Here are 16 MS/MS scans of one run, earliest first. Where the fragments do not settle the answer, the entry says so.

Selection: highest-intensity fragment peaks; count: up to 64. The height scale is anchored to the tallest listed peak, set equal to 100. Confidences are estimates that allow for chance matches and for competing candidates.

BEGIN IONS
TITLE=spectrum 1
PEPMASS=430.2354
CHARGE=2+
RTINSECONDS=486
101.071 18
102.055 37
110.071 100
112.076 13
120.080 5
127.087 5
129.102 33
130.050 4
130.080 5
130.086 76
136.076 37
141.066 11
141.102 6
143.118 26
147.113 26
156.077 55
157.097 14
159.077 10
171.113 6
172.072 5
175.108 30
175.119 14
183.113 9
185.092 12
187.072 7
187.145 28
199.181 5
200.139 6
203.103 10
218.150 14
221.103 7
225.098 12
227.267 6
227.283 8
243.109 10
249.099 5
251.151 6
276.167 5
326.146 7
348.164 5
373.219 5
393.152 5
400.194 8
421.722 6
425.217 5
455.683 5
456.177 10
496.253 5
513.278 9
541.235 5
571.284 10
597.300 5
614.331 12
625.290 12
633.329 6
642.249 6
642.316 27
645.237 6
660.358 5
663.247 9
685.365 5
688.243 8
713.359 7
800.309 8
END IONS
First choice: (carb)-RAELEAK - 85% / something else - 15%
Modified residues: carbamylation on the N-terminus
Bond coverage: 5 of 6
Order not shown by the fragments: A2-E3
Fragment ions:
ion	m/z
imm(E)	102.055
y1-H2O	129.102
y1-NH3	130.086
y1	147.113
y2-H2O	200.139
y2	218.150
b3	400.194
prec-NH3^2	421.722
b4-NH3	496.253
b4	513.278
b5-NH3	625.290
b5	642.316
y6	660.358
a6	685.365
b6	713.359

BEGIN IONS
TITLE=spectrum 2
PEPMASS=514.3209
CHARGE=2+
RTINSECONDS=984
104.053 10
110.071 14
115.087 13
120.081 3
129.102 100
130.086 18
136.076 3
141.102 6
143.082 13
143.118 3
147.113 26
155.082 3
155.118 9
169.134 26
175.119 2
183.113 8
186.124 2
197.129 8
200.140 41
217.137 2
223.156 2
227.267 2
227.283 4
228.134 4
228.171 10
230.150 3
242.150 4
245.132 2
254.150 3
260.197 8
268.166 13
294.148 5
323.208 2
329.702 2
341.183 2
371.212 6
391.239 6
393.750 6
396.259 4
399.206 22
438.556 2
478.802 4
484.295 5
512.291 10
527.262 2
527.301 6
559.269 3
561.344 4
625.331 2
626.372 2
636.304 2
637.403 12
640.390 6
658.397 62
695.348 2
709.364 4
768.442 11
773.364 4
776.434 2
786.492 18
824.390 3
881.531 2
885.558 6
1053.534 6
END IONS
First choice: AAVKPGIMIK - 99%
Modified residues: none
Bond coverage: 8 of 9
Termini: one end was not made by the enzyme
Order not shown by the fragments: G6-I7
Fragment ions:
ion	m/z
imm(M)	104.053
a2	115.087
y1-H2O	129.102
y1-NH3	130.086
b2	143.082
y1	147.113
b3	242.150
b6-NH3^2	254.150
y2	260.197
internal PGI	268.166
y6^2	329.702
y3	391.239
y7^2	393.750
internal AVKP	396.259
internal PGIM	399.206
y9^2	478.802
internal PGIMI	512.291
y5	561.344
b7	637.403
y6	658.397
b8	768.442
y7	786.492
b9	881.531
y8	885.558

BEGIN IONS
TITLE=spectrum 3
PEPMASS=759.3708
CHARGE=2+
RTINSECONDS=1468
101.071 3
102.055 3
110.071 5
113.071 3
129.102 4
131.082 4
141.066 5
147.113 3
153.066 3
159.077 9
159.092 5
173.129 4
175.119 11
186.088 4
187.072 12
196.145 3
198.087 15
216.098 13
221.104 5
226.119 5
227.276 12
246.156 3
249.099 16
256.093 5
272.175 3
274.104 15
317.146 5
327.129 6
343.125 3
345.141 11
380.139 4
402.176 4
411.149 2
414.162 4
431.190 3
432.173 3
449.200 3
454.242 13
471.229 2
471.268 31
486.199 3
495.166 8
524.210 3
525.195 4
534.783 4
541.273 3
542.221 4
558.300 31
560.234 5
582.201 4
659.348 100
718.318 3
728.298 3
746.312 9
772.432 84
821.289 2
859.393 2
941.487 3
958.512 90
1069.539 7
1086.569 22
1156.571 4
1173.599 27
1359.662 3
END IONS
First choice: ASGESQWITSPQAR - 99%
Modified residues: none
Bond coverage: 11 of 13
Termini: one end was not made by the enzyme
Order not shown by the fragments: A1-S2, P11-Q12
Fragment ions:
ion	m/z
imm(Q)	101.071
imm(E)	102.055
a2	131.082
b2-H2O	141.066
b2	159.077
imm(W)	159.092
y1	175.119
internal GE	187.072
b3-H2O	198.087
b3	216.098
internal PQ	226.119
y2	246.156
internal SGE-H2O	256.093
internal SGE	274.104
a4	317.146
b4-H2O	327.129
b4	345.141
internal SQW	402.176
b5-H2O	414.162
b5	432.173
y4-NH3	454.242
y4	471.268
y9-H2O^2	534.783
y5-NH3	541.273
b6-H2O	542.221
y5	558.300
b6	560.234
y6	659.348
a7	718.318
b7-H2O	728.298
b7	746.312
y7	772.432
b8	859.393
y8-NH3	941.487
y8	958.512
y9-NH3	1069.539
y9	1086.569
y10-NH3	1156.571
y10	1173.599
y12	1359.662

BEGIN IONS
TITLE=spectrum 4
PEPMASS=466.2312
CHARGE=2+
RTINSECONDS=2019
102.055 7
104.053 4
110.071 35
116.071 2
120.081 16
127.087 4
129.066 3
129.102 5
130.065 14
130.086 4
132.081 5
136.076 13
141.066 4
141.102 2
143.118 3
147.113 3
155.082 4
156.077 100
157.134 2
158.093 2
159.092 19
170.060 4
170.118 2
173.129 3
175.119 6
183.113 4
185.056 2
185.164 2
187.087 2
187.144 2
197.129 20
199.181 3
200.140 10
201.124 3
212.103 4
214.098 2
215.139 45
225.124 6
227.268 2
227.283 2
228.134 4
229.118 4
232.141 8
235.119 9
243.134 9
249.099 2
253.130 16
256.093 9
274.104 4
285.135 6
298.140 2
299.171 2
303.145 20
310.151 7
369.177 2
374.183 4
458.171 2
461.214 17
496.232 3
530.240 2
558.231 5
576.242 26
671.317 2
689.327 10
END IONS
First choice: ELIDSAFH - 99%
Modified residues: none
Bond coverage: 6 of 7
Termini: one end was not made by the enzyme
Order not shown by the fragments: E1-L2
Fragment ions:
ion	m/z
a1	102.055
imm(H)	110.071
imm(F)	120.081
y1	156.077
internal ID-CO	201.124
a2	215.139
b2-H2O	225.124
internal ID	229.118
b2	243.134
internal DSA-H2O	256.093
internal DSA	274.104
y2-H2O	285.135
y2	303.145
y3	374.183
y4	461.214
y5-H2O	558.231
y5	576.242
y6-H2O	671.317
y6	689.327

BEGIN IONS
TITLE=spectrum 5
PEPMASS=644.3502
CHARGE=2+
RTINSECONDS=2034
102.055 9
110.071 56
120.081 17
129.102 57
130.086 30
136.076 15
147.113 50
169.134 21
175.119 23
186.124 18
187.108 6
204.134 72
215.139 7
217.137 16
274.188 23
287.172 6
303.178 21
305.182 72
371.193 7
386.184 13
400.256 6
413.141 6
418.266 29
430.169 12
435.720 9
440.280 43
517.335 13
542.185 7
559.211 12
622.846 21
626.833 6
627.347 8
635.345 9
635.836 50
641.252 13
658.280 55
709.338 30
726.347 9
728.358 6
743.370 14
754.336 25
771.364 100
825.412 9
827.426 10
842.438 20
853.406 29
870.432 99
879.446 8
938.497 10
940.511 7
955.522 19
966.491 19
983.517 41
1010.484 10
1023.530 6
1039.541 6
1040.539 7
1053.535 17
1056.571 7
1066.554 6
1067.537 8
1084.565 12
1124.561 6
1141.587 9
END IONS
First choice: (carb)-RDDEVIVLTGK - 85% / something else - 15%
Modified residues: carbamylation on the N-terminus
Bond coverage: 8 of 10
Order not shown by the fragments: R1-D3
Fragment ions:
ion	m/z
imm(E)	102.055
y1-H2O	129.102
y1-NH3	130.086
y1	147.113
y2-H2O	186.124
y2-NH3	187.108
y2	204.134
internal LT	215.139
y3-H2O	287.172
y3	305.182
b6^2	386.184
y4-H2O	400.256
b3-NH3	413.141
y4	418.266
b3	430.169
b7^2	435.720
y5	517.335
b4-NH3	542.185
b4	559.211
prec-H2O^2	635.345
prec-NH3^2	635.836
b5-NH3	641.252
b5	658.280
a6	743.370
b6-NH3	754.336
b6	771.364
a7	842.438
b7-NH3	853.406
b7	870.432
a8	955.522
b8-NH3	966.491
b8	983.517
a9	1056.571
b9-H2O	1066.554
b9-NH3	1067.537
b9	1084.565
b10-NH3	1124.561
b10	1141.587

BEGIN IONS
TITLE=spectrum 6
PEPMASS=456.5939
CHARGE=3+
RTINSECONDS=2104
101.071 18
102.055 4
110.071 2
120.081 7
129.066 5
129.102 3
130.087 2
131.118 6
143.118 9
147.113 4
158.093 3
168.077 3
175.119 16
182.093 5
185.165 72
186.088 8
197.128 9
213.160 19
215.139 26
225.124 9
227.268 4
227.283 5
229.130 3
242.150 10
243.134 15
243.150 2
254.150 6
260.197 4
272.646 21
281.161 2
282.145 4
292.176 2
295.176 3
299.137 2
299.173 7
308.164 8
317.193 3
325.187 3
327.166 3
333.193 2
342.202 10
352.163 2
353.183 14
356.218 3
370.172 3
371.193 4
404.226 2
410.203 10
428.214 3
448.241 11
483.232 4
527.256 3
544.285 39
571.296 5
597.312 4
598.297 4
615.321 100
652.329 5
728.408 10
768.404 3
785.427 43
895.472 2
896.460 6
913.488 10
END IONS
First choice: VIELQGIAGT(-h2o)SAAR - 85% / something else - 15%
Modified residues: dehydration on T10
Bond coverage: 10 of 13
Order not shown by the fragments: V1-I2, G9-T10
Fragment ions:
ion	m/z
imm(Q)	101.071
imm(E)	102.055
internal AG	129.066
y1-NH3	158.093
y1	175.119
a2	185.165
internal QG	186.088
b2	213.160
internal IE-CO	215.139
internal IE-H2O	225.124
y2-NH3	229.130
internal LQ	242.150
internal IE	243.134
y6^2	272.646
internal AGT(-h2o)S	299.137
internal LQG	299.173
y7^2	308.164
y3	317.193
internal IAGT(-h2o)	325.187
b3	342.202
internal ELQ-H2O	353.183
internal IEL	356.218
internal ELQ	371.193
y4	404.226
internal ELQG	428.214
y10-H2O^2	448.241
y6-NH3	527.256
y6	544.285
y7-H2O	597.312
y7-NH3	598.297
y7	615.321
y8	728.408
y9-NH3	768.404
y9	785.427
y10-H2O	895.472
y10-NH3	896.460
y10	913.488

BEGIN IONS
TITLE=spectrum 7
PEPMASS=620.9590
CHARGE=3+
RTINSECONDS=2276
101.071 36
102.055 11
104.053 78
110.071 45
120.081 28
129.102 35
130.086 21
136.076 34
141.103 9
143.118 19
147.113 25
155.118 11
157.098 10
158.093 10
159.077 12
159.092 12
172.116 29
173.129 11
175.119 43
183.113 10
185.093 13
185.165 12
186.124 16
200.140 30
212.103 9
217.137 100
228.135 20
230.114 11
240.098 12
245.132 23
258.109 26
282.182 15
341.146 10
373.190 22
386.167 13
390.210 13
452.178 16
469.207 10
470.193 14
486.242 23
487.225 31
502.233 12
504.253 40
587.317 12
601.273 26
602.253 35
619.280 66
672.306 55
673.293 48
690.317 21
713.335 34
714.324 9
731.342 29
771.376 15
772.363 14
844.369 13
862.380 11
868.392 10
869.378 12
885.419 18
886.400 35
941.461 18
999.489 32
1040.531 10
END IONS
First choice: MIQEQTMLN(-nh3)VADNSGAR - 25% / MIQEQTMLNVADN(-nh3)SGAR - 20% / something else - 55%
Fragment ions, taking the likeliest candidate:
ion	m/z
imm(Q)	101.071
imm(E)	102.055
imm(M)	104.053
y1-NH3	158.093
y1	175.119
internal QT-H2O	212.103
a2	217.137
internal QT	230.114
internal QE-H2O	240.098
b2	245.132
internal QE	258.109
b3	373.190
internal QEQ	386.167
y4	390.210
y5-H2O	486.242
y5-NH3	487.225
b4	502.233
y5	504.253
y6-H2O	601.273
y6-NH3	602.253
y6	619.280
y7-H2O	672.306
y7-NH3	673.293
y7	690.317
b6-H2O	713.335
b6	731.342
y8-H2O	771.376
y8-NH3	772.363
b7-H2O	844.369
b7	862.380
y9-H2O	868.392
y9-NH3	869.378
y9	886.400
y10	999.489

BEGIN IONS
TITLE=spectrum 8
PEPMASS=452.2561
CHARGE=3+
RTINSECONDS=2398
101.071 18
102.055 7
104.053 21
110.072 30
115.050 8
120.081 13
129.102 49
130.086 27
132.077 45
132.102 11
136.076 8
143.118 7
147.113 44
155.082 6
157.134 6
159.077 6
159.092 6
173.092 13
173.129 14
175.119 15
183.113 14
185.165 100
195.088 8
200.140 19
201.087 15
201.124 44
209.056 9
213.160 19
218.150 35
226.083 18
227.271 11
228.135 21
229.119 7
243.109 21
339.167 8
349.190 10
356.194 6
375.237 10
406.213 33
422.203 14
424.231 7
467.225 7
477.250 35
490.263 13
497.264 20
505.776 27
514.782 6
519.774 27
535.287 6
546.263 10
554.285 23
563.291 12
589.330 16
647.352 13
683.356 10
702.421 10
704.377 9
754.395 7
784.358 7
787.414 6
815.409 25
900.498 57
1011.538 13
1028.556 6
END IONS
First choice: VINQLT(-h2o)GGLAGMAK - 90%
Modified residues: dehydration on T6
Bond coverage: 11 of 13
Order not shown by the fragments: V1-I2, G8-L9
Fragment ions:
ion	m/z
imm(Q)	101.071
imm(M)	104.053
internal GG	115.050
y1-H2O	129.102
y1-NH3	130.086
y1	147.113
a2	185.165
y2-H2O	200.140
y2-NH3	201.124
b2	213.160
y2	218.150
internal IN	228.135
internal NQ	243.109
y3	349.190
internal INQ	356.194
y4	406.213
y5	477.250
y11-H2O^2	505.776
y11^2	514.782
y12-NH3^2	563.291
y7	647.352
y8	704.377
y9	787.414
y10	900.498
y11-NH3	1011.538
y11	1028.556

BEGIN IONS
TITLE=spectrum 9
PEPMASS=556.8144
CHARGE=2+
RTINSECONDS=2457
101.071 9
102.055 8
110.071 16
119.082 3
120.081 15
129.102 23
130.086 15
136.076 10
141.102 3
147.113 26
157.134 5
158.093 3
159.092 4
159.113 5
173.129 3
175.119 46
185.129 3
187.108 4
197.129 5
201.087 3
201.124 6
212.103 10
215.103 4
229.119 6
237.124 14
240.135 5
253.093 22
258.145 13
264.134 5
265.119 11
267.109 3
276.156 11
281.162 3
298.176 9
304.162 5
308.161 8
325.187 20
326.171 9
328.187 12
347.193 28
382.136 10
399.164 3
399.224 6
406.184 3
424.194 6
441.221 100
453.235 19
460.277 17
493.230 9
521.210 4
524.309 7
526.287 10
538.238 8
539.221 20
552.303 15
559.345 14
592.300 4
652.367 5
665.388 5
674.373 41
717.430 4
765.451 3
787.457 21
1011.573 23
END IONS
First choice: TQ(-nh3)LIDVIAEK - 55% / something else - 45%
Fragment ions:
ion	m/z
imm(E)	102.055
y1-H2O	129.102
y1-NH3	130.086
y1	147.113
y2-H2O	258.145
y2	276.156
a3	298.176
b3-H2O	308.161
b3	326.171
internal IDV	328.187
y3	347.193
internal DVIA	399.224
internal Q(-nh3)LID	453.235
y4	460.277
y5	559.345
y6	674.373
y7	787.457
y9	1011.573

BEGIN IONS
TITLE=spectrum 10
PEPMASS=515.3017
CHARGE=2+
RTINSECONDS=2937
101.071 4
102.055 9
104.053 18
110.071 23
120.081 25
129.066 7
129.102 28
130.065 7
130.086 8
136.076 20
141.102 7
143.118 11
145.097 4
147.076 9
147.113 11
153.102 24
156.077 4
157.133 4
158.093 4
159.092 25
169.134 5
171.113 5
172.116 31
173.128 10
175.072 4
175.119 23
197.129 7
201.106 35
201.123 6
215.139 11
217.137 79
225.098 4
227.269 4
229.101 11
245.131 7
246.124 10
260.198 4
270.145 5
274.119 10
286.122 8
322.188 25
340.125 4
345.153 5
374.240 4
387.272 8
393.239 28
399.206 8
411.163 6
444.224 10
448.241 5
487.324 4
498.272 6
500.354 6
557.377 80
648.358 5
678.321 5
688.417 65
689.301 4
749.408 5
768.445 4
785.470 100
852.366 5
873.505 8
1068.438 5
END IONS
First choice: MIPMGIVIR - 99%
Modified residues: none
Bond coverage: 6 of 8
Termini: one end was not made by the enzyme
Order not shown by the fragments: M1-I2, V7-I8
Fragment ions:
ion	m/z
imm(M)	104.053
internal GI-CO	143.118
y1-NH3	158.093
internal GI	171.113
y1	175.119
internal PM-CO	201.106
a2	217.137
internal PM	229.101
b2	245.131
internal PMG	286.122
y3	387.272
y7^2	393.239
internal IPMG	399.206
internal PMGIV	498.272
y4	500.354
y5	557.377
y6	688.417
y7-NH3	768.445
y7	785.470

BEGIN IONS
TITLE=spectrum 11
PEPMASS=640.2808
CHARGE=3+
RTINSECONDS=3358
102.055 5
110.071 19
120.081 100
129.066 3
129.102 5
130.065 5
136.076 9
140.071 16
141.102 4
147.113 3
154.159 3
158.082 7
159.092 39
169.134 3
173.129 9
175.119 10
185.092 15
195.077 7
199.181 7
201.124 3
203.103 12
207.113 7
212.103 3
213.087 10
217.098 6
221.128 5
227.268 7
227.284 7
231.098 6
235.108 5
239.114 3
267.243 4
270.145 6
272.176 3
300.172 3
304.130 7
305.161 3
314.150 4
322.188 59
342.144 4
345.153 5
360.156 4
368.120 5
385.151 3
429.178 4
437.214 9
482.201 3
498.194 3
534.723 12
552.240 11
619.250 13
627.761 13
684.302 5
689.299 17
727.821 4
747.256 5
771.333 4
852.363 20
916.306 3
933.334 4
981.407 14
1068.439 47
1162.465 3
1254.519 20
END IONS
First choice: ETFSSLWSEYHDDFR - 99%
Modified residues: none
Bond coverage: 12 of 14
Termini: one end was not made by the enzyme
Order not shown by the fragments: E1-T2, S5-L6
Fragment ions:
ion	m/z
a1	102.055
imm(H)	110.071
imm(F)	120.081
imm(Y)	136.076
imm(W)	159.092
internal SL-CO	173.129
y1	175.119
internal SL	201.124
a2	203.103
internal FS-CO	207.113
b2-H2O	213.087
internal FS-H2O	217.098
b2	231.098
internal FS	235.108
internal LW-CO	272.176
internal LW	300.172
y2-NH3	305.161
y2	322.188
y5^2	345.153
b3-H2O	360.156
internal HDD	368.120
y3	437.214
y7-H2O^2	482.201
y8^2	534.723
y9-NH3^2	619.250
y9^2	627.761
b11^2	684.302
y5	689.299
y11^2	727.821
y12^2	771.333
y6	852.363
y7	981.407
y8	1068.439
y9	1254.519

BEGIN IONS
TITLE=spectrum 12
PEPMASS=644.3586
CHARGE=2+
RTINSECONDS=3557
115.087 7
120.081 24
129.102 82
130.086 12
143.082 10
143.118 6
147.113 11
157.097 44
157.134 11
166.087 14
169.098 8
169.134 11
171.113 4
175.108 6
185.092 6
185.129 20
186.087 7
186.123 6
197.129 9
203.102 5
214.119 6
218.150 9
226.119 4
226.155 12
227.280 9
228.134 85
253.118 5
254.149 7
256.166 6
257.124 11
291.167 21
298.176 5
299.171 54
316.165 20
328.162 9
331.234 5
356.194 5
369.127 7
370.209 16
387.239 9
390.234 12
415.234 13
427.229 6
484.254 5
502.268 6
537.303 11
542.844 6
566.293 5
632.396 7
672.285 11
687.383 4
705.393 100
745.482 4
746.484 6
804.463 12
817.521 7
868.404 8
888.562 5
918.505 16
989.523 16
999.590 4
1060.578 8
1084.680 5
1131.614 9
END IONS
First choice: (carb)-IAAANVPAFVSGK - 90%
Modified residues: carbamylation on the N-terminus
Bond coverage: 10 of 12
Order not shown by the fragments: P7-A8, S11-G12
Fragment ions:
ion	m/z
internal AA-CO	115.087
imm(F)	120.081
a1	129.102
y1-NH3	130.086
internal AA	143.082
y1	147.113
b1	157.097
internal PA	169.098
internal VP-CO	169.134
internal AN	186.087
y2-H2O	186.123
internal VP	197.129
internal NV	214.119
b2	228.134
internal AAN	257.124
y3	291.167
b3	299.171
internal PAF	316.165
internal AAAN	328.162
internal AANV	356.194
b4	370.209
y4	390.234
internal VPAF	415.234
b5	484.254
internal PAFVS	502.268
y5	537.303
b6-NH3	566.293
y7-H2O	687.383
y7	705.393
y8	804.463
y9	918.505
y11	1060.578
y12	1131.614

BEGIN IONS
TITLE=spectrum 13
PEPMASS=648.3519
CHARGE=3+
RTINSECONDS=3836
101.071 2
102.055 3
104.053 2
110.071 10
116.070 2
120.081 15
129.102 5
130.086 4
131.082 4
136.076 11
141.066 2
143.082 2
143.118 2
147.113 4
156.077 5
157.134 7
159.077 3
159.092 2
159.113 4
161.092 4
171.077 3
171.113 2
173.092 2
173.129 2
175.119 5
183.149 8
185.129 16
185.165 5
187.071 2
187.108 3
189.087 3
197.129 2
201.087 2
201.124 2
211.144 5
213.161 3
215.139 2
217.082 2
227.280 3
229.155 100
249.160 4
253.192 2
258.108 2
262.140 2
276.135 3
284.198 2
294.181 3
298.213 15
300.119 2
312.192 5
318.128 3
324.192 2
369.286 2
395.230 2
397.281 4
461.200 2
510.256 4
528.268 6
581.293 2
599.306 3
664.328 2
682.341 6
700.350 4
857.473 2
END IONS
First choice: LAIVSTSNAGTPLTTDATPL - 85% / something else - 15%
Modified residues: none
Bond coverage: 5 of 19
Termini: one end was not made by the enzyme
Order not shown by the fragments: L1-A2, S5-A9, G10-T18, P19-L20
Fragment ions:
ion	m/z
internal GT-CO	131.082
internal GT-H2O	141.066
a2	157.134
internal GT	159.077
internal VS-CO	159.113
internal ST-CO	161.092
internal ST-H2O	171.077
internal AT	173.092
b2	185.129
internal IV-CO	185.165
internal DA	187.071
internal VS	187.108
internal ST	189.087
internal LT-H2O	197.129
y2-H2O	211.144
internal IV	213.161
internal LT	215.139
internal TD	217.082
y2	229.155
internal AIV	284.198
b3	298.213
internal TTD-H2O	300.119
y3-H2O	312.192
internal TTD	318.128
a4	369.286
b4	397.281
internal PLTTD	528.268
y6-H2O	599.306
y7-H2O	700.350
b9	857.473

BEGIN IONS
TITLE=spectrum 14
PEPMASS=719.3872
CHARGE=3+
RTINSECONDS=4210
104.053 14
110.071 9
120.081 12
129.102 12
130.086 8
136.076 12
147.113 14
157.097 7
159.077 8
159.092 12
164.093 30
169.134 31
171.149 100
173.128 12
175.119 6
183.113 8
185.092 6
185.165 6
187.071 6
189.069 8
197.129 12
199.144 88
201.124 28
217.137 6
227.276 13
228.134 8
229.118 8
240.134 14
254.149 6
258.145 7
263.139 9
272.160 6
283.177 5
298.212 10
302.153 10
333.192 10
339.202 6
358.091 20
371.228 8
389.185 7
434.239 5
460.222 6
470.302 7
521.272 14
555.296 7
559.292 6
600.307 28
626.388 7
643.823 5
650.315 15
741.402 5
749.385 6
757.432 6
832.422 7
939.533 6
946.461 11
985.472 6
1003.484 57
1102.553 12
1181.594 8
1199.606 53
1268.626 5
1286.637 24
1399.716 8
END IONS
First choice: VVVTGLGMLSPVGNT(-h2o)VESTWK - 90%
Modified residues: dehydration on T15
Bond coverage: 16 of 20
Order not shown by the fragments: T4-G7
Fragment ions:
ion	m/z
imm(M)	104.053
y1-H2O	129.102
y1-NH3	130.086
y1	147.113
internal VG	157.097
internal TG	159.077
imm(W)	159.092
internal PV-CO	169.134
a2	171.149
internal VT-CO	173.128
internal T(-h2o)V	183.113
internal SP	185.092
internal GM	189.069
internal PV	197.129
b2	199.144
internal VT	201.124
internal GLG	228.134
internal VE	229.118
internal VTG-H2O	240.134
internal PVG	254.149
internal VTG	258.145
internal TGL	272.160
b3	298.212
internal LGM	302.153
y2	333.192
internal VTGL	371.228
internal GMLS	389.185
y3	434.239
y4	521.272
y11^2	600.307
b7	626.388
y12^2	643.823
y5	650.315
y6	749.385
b8	757.432
y7	832.422
b10-H2O	939.533
y8	946.461
y9-H2O	985.472
y9	1003.484
y10	1102.553
y11-H2O	1181.594
y11	1199.606
y12-H2O	1268.626
y12	1286.637
y13	1399.716

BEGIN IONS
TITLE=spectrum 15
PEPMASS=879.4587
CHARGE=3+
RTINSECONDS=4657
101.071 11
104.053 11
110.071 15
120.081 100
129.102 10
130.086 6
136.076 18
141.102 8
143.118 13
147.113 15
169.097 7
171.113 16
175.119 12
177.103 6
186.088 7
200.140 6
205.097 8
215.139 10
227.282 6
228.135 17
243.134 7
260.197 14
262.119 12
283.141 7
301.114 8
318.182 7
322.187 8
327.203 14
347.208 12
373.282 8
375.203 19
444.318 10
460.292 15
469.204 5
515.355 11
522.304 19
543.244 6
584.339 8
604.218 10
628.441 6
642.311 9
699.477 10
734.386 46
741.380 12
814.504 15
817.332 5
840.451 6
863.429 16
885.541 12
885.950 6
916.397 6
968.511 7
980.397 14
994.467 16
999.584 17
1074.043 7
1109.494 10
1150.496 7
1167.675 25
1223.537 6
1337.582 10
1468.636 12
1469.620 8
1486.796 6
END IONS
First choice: LGFGIYNVHM(ox)GFDPANADALAALLK picked at isotope +2 - 98%
Modified residues: oxidation on M10
Bond coverage: 17 of 24
Order not shown by the fragments: L1-G2, Y6-V8, H9-M10, G11-D13, P14-A15
Fragment ions:
ion	m/z
imm(M)	104.053
imm(H)	110.071
imm(F)	120.081
y1-H2O	129.102
y1-NH3	130.086
imm(Y)	136.076
internal PA-CO	141.102
a2	143.118
y1	147.113
internal PA	169.097
b2	171.113
internal GF-CO	177.103
internal AN	186.088
internal GF	205.097
y2	260.197
internal GFG	262.119
internal PAN	283.141
internal NAD	301.114
b3	318.182
internal ALAA	327.203
a4	347.208
y3	373.282
b4	375.203
y4	444.318
internal PANAD	469.204
y5	515.355
y12^2	584.339
y6	628.441
y7	699.477
y8	814.504
y9	885.541
y17^2	885.950
y10	999.584
y20^2	1074.043
y12	1167.675
y15	1486.796

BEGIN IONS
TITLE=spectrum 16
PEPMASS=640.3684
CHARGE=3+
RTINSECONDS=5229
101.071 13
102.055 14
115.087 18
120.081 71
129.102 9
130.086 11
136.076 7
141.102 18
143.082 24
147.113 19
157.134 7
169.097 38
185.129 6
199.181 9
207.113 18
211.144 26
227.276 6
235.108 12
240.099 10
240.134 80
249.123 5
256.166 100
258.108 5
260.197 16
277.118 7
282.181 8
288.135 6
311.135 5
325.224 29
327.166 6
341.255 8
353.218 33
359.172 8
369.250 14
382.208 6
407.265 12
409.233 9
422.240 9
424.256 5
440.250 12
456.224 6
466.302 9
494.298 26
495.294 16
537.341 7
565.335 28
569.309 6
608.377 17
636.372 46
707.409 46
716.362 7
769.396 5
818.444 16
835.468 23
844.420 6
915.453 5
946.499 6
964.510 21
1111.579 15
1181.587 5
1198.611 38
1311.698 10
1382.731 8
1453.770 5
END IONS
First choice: AAILPAAISFEQAAASFLK - 90%
Modified residues: none
Bond coverage: 17 of 18
Order not shown by the fragments: none
Fragment ions:
ion	m/z
imm(Q)	101.071
imm(E)	102.055
a2	115.087
imm(F)	120.081
y1-H2O	129.102
y1-NH3	130.086
internal PA-CO	141.102
b2	143.082
y1	147.113
internal AI-CO	157.134
internal PA	169.097
internal AI	185.129
internal SF-CO	207.113
internal LP	211.144
internal SF	235.108
internal EQ-H2O	240.099
internal PAA	240.134
internal FE-CO	249.123
b3	256.166
internal EQ	258.108
y2	260.197
internal FE	277.118
internal LPA	282.181
a4	341.255
internal LPAA	353.218
b4	369.250
y3	407.265
y8-H2O^2	409.233
internal PAAIS	440.250
b5	466.302
y4	494.298
b6	537.341
y5	565.335
b7	608.377
y6	636.372
y7	707.409
y8-NH3	818.444
y8	835.468
y9-H2O	946.499
y9	964.510
y10	1111.579
y11-NH3	1181.587
y11	1198.611
y12	1311.698
y13	1382.731
y14	1453.770

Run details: The digestion used trypsin. These are HCD spectra.